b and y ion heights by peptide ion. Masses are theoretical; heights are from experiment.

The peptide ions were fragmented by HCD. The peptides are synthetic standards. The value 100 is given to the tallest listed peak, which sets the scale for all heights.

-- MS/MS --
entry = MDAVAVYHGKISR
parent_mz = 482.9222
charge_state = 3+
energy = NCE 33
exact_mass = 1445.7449
m/z (Th) | int (%) | ion
175.119 | 11.0 | y1
247.075 | 80.6 | b2
262.151 | 7.7 | y2
280.679 | 1.0 | y5 2+
318.112 | 45.7 | b3
349.209 | 53.0 | y6 2+
375.235 | 8.5 | y3
417.180 | 1.8 | b4
430.741 | 50.1 | y7 2+
480.275 | 31.5 | y8 2+
488.217 | 0.9 | b5
503.330 | 7.1 | y4
515.793 | 100.0 | y9 2+
560.352 | 66.2 | y5
565.327 | 34.2 | y10 2+
587.286 | 0.2 | b6
600.846 | 41.0 | y11 2+
658.359 | 39.4 | y12 2+
697.410 | 45.0 | y6
860.474 | 45.0 | y7
959.542 | 14.3 | y8
1030.579 | 18.8 | y9
1129.648 | 1.3 | y10

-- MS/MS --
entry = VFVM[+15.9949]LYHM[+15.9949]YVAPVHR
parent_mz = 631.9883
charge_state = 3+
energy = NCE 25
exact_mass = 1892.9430
m/z (Th) | int (%) | ion
175.119 | 3.3 | y1
247.144 | 28.2 | b2
254.653 | 8.0 | y4 2+
290.172 | 4.7 | y5 2+
312.178 | 1.3 | y2
346.213 | 3.8 | b3
493.248 | 1.1 | b4
494.755 | 3.0 | y8 2+
508.299 | 27.2 | y4
563.285 | 9.7 | y9 2+
579.336 | 25.1 | y5
608.780 | 10.9 | b9 2+
644.816 | 13.0 | y10 2+
658.314 | 3.3 | b10 2+
678.405 | 6.6 | y6
693.833 | 2.7 | b11 2+
701.358 | 18.2 | y11 2+
769.395 | 1.5 | b6
774.876 | 39.8 | y12 2+
824.410 | 100.0 | y13 2+
841.468 | 6.1 | y7
897.945 | 34.6 | y14 2+
906.454 | 1.1 | b7
988.503 | 1.2 | y8
1216.553 | 5.1 | b9
1386.658 | 3.0 | b11

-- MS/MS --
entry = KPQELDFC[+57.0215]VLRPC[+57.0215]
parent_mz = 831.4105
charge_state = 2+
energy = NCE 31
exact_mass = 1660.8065
m/z (Th) | int (%) | ion
226.155 | 35.4 | b2
276.101 | 39.2 | y2
354.214 | 14.2 | b3
432.202 | 22.7 | y3
545.286 | 24.2 | y4
596.340 | 12.5 | b5
644.355 | 13.5 | y5
693.864 | 21.5 | b11 2+
711.367 | 26.7 | b6
742.390 | 11.9 | b12 2+
767.363 | 85.8 | y12 2+
804.385 | 47.7 | y6
858.436 | 10.6 | b7
951.454 | 93.2 | y7
1018.466 | 10.4 | b8
1066.481 | 80.2 | y8
1117.535 | 7.1 | b9
1179.565 | 78.8 | y9
1230.619 | 9.7 | b10
1308.608 | 100.0 | y10
1436.666 | 53.1 | y11
1533.719 | 81.0 | y12

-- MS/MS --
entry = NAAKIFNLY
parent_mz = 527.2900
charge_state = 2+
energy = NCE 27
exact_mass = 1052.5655
m/z (Th) | int (%) | ion
182.081 | 100.0 | y1
186.087 | 48.0 | b2
257.124 | 14.0 | b3
295.165 | 43.5 | y2
323.190 | 0.4 | b6 2+
380.211 | 21.6 | b7 2+
385.219 | 4.5 | b4
409.208 | 4.3 | y3
436.753 | 7.2 | b8 2+
498.303 | 16.2 | b5
556.277 | 4.3 | y4
645.372 | 17.2 | b6
669.361 | 2.0 | y5
759.415 | 98.9 | b7
797.456 | 20.7 | y6
868.493 | 64.6 | y7
872.499 | 39.8 | b8
939.530 | 7.8 | y8